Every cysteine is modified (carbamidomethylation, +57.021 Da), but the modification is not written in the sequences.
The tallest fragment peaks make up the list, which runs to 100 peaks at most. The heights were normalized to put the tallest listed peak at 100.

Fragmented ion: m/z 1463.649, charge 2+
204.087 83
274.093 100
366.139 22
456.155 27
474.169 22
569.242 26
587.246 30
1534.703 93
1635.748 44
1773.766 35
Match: [Gln->pyro-Glu]-QTCTLFFSWHTPLACEQATECTVR
Confidence: low, 60%
Next best: none found
Assignments: b4-H2O 456.155, b4 474.169, b5-H2O 569.242, b5 587.246, y13 1534.703, y14 1635.748

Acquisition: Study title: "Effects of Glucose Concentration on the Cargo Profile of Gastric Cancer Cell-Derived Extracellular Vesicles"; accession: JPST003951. Sample: Mus musculus. Recorded for this sample: strain: GAN-KP gastric cancer cells; material: extracellular vesicles from conditioned medium. Proteolysis: trypsin. Run on Q Exactive.